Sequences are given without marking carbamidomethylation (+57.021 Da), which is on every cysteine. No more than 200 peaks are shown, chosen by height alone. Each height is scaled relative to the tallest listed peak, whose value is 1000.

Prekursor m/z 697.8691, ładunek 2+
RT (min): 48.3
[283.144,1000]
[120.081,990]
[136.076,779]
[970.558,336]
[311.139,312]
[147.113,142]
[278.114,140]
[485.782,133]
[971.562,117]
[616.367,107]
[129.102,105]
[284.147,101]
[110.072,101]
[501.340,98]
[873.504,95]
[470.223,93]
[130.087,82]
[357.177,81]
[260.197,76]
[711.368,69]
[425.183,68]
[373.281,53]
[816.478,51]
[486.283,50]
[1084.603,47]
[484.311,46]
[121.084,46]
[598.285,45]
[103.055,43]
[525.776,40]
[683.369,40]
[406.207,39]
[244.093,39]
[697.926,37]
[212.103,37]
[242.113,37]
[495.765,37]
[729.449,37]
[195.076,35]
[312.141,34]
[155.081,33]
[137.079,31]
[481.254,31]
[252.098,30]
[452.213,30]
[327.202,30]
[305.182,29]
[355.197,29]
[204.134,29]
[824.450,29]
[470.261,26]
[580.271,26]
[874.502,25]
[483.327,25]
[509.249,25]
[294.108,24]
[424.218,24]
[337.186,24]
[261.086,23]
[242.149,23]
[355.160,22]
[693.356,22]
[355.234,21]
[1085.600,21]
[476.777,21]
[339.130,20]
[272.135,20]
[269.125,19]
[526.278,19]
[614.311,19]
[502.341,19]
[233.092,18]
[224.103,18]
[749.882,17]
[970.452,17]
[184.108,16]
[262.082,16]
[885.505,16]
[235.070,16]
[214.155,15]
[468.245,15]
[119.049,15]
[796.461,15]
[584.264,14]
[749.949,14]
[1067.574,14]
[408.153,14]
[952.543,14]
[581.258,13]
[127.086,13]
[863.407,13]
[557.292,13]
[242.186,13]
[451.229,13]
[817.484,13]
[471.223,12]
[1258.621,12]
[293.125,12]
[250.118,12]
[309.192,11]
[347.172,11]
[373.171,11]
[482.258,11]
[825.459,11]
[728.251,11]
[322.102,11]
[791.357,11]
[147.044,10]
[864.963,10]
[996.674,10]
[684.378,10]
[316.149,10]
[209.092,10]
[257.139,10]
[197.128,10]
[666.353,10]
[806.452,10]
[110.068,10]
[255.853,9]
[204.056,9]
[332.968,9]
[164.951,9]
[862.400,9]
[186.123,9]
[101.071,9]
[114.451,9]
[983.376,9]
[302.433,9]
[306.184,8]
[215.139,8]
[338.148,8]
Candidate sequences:
1) FYNPGSLDQLLK	99%
Formula: C65H99N15O19; Precursor mass error: -0.4 ppm; Bond coverage: 10 of 11; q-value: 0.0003; Precursor neutral mass: 1393.724 Da; Order taken from the database: F1-Y2
Matched peaks: 101.071 (imm(Q)), 120.081 (imm(F)), 121.084 (imm(F) isotope), 127.086 (internal PG-CO), 129.102 (y1-H2O), 130.087 (y1-NH3), 136.076 (imm(Y)), 137.079 (imm(Y) isotope), 147.113 (y1), 155.081 (internal PG), 184.108 (internal NP-CO), 212.103 (internal NP), 214.155 (internal QL-CO), 224.103 (internal PGS-H2O), 242.113 (internal PGS), 242.149 (internal QL), 242.186 (y2-H2O), 244.093 (internal DQ), 250.118 (internal YN-CO), 260.197 (y2), 269.125 (internal NPG), 278.114 (internal YN), 283.144 (a2), 284.147 (a2 isotope), 311.139 (b2), 312.141 (b2 isotope), 316.149 (internal SLD), 355.197 (internal PGSL), 355.234 (internal QLL), 357.177 (internal LDQ), 373.171 (internal GSLD), 373.281 (y3), 408.153 (b3-NH3), 425.183 (b3), 470.223 (internal PGSLD), 470.261 (internal LDQL), 471.223 (internal PGSLD isotope), 476.777 (y9-H2O++), 483.327 (y4-H2O), 484.311 (y4-NH3), 485.782 (y9++), 486.283 (y9++ isotope), 501.340 (y4), 502.341 (y4 isotope), 598.285 (internal PGSLDQ), 616.367 (y5), 729.449 (y6), 816.478 (y7), 817.484 (y7 isotope), 873.504 (y8), 874.502 (y8 isotope), 952.543 (y9-H2O), 970.558 (y9), 971.562 (y9 isotope), 1067.574 (y10-NH3), 1084.603 (y10), 1085.600 (y10 isotope)

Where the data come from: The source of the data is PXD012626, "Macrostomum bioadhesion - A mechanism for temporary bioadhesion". The sample is from Macrostomum lignano. Experimental condition: strain: DV1. The enzyme used for digestion was trypsin. Spectra were acquired by HCD fragmentation; the instrument was Q Exactive.